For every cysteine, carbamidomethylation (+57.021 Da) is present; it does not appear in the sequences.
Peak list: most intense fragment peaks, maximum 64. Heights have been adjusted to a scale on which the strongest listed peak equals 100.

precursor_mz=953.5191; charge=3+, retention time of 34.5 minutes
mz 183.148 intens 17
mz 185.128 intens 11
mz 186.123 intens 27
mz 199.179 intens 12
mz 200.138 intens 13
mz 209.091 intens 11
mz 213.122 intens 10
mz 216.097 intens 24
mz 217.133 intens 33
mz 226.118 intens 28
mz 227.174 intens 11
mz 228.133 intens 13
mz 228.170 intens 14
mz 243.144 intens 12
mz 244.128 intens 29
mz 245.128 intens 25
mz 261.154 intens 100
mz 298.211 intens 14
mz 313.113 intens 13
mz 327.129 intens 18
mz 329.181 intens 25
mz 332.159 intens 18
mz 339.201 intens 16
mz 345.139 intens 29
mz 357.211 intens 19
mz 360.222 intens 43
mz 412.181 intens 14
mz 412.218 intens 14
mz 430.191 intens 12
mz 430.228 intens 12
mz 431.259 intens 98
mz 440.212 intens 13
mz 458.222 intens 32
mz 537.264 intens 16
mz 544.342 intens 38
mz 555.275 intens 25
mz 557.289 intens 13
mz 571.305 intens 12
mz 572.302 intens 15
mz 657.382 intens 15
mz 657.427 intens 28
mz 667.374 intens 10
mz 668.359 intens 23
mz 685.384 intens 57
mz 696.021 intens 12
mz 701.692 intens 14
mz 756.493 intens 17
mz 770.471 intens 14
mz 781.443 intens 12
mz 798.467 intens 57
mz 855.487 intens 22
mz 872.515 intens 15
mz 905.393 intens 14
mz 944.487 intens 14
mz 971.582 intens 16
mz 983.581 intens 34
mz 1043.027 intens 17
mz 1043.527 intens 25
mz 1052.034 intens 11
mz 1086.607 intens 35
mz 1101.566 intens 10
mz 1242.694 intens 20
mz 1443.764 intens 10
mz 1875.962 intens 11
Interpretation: KVETNIIGKPFSTSNGVDNTVLIAVNK 99%
Modifications: none
Molecular formula: C126H212N34O41
Calculated mass: 2857.5549 Da
Mass error: -6.8 ppm
Bonds covered: 17 of 26
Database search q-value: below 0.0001
Measured neutral mass: 2857.535 Da
Order not shown by the fragments: K1-V2, T4-N5, P10-T13, S14-N15, G16-V17, N19-T20, N26-K27
Ions assigned:
* 261.15 = y2 +NK
* 360.22 = y3 +V
* 431.26 = y4 +A
* 544.34 = y5 +I
* 657.43 = y6 +L
* 756.49 = y7 +V
* 971.58 = y9 +NT
* 1086.61 = y10 +D
* 1242.69 = y12 +GV
* 1443.76 = y14 +SN
* 1875.96 = y18
* 228.17 = b2 +KV
* 357.21 = b3 +E
* 572.30 = b5 +TN
* 685.38 = b6 +I
* 798.47 = b7 +I
* 855.49 = b8 +G
* 983.58 = b9 +K
* 944.49 = b18^2
* 1052.03 = b20^2 +NT
* 1101.57 = b21^2 +V
* 243.14 = y2-H2O
* 244.13 = y2-NH3
* 339.20 = b3-H2O
* 555.28 = b5-NH3
* 667.37 = b6-H2O
* 668.36 = b6-NH3
* 781.44 = b7-NH3
* 1043.03 = b20-H2O^2
* 1043.53 = b20-NH3^2
* 770.47 = a7
* 185.13 = int(IA)
* 186.12 = int(GK)
* 199.18 = int(II-CO)
* 200.14 = int(NI-CO)
* 216.10 = int(TN)
* 217.13 = int(PF-CO)
* 227.17 = int(II)
* 228.13 = int(NI)
* 245.13 = int(PF)
* 298.21 = int(LIA)
* 327.13 = int(ETN-H2O)
* 329.18 = int(TNI)
* 332.16 = int(PFS)
* 345.14 = int(ETN)
* 430.19 = int(VDNT)
* 458.22 = int(ETNI)

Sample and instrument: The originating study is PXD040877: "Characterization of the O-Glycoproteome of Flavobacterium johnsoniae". Organism(s): Flavobacterium johnsoniae UW101. The sample: strain: UW101; material: soluble fraction; extract: SDS-PAGE gel bands, trypsin digest. Protease for the digest: trypsin. The mass spectrometer was Orbitrap Fusion Lumos.